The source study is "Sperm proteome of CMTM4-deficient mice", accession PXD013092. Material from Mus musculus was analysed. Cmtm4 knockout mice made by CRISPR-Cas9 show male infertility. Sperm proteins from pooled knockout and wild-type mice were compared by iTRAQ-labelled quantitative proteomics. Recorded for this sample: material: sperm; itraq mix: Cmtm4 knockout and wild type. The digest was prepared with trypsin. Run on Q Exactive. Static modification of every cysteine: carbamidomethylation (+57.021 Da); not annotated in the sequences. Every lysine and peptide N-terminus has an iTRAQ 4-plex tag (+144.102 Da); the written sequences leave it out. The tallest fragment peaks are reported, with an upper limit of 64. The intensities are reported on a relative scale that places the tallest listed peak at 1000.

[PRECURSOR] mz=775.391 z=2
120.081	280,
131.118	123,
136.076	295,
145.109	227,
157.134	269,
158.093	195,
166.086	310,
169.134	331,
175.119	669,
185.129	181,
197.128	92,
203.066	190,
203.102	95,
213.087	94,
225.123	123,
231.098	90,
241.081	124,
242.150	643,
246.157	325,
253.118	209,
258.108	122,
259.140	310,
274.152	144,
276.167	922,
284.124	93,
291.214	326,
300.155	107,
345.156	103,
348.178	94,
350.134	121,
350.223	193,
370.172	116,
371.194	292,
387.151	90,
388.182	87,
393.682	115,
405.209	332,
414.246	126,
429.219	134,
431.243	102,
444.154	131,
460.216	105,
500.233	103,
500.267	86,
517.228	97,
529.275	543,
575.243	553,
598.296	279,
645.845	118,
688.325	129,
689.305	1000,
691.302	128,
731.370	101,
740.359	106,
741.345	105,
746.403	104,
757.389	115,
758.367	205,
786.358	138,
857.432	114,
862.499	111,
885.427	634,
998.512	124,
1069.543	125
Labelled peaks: b5 = 689.305, b7 = 885.427, b4 = 529.275, b1 = 246.157, y1 = 166.086, imm. F = 120.081, tag ion = 145.109, y2 = 253.118, a6 = 758.367, b6 = 786.358, int. PADC = 444.154, b3 = 414.246, b9 = 1069.543, b8 = 998.512, y3-H2O = 350.134, a7 = 857.432, int. AID = 300.155, y7-H2O = 746.403, int. PAD = 284.124
Peptide: TPADCPVIAIDSF
Confidence: 99%
Other possibilities: none in contention
Molecular formula: C66[13C]3H108N15[15N]O22S
Monoisotopic mass: 1548.7616 Da
Bonds covered: 10 of 12
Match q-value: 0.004
Residues whose order the peaks leave open: P2-A3, I10-D11